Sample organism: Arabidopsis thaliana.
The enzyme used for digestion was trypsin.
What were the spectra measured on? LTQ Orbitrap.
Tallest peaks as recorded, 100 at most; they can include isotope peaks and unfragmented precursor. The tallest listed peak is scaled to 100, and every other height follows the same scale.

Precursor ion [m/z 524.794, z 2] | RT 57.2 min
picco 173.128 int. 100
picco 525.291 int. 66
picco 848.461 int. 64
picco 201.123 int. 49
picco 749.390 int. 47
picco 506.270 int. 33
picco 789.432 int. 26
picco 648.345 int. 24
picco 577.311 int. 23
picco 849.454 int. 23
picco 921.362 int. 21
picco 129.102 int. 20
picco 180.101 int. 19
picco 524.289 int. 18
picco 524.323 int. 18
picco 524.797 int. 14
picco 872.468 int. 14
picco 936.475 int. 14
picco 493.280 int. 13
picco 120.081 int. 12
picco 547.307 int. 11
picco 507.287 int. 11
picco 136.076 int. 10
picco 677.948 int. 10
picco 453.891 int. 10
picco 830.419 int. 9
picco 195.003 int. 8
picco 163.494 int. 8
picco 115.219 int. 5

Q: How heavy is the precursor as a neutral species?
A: 1047.573 Da; that is (m/z − 1.00728) times 2.

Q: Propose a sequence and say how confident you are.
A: TVVTAAPSFR (near certain, 99%)

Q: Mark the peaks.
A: 120.081 is imm F, 173.128 is a2, 201.123 is b2, 506.270 is y4, 577.311 is y5, 648.345 is y6, 749.390 is y7, 848.461 is y8

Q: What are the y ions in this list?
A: y4, y5, y6, y7 and y8.

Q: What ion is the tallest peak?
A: The peak at m/z 173.128 belongs to a2, i.e. the first 2 residues (TV), charge 1+, minus CO.

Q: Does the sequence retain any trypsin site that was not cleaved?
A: It has none.